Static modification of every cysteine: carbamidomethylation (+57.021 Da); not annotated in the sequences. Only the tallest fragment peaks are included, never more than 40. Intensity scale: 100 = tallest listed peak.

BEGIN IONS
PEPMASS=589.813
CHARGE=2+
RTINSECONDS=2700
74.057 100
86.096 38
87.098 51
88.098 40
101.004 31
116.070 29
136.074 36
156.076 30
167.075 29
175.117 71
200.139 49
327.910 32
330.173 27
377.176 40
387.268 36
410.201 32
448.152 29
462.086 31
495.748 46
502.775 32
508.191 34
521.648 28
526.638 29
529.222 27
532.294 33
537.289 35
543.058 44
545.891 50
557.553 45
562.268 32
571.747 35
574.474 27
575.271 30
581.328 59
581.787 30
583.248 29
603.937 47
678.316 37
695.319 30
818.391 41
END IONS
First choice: DRIEYDLVR - 0.90
Formula: C51H83N15O17
Share of listed intensity explained: 14%
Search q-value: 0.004
Source protein: Arginine--tRNA ligase (argS, I3R1D8)
Location: 190-198
Taxon: Haloferax mediterranei
Observed mass: 1177.611 Da
Order not shown by the fragments: R2-D6, L7-V8
Annotation: 86.096 (immonium L/I) | 136.074 (immonium Y) | 175.117 (y1) | 387.268 (y3) | 532.294 (y8 2+)

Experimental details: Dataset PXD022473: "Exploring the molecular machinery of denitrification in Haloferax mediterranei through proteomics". Source organism: Haloferax mediterranei ATCC 33500. Sample details: strain: R-4 (ATCC 33500); material: membrane fraction (detergent micelles); genotype: wild type; treatment: anaerobic with 50 mM nitrate (denitrifying); time: 6 days anaerobic incubation; medium: 20% salt water with 0.5% yeast extract; extract: Triton X-100 solubilised membrane proteins; method: reversed-phase peptide LC, positive ESI QTOF, Auto MS/MS. Protease: trypsin. The method of fragmentation was CID.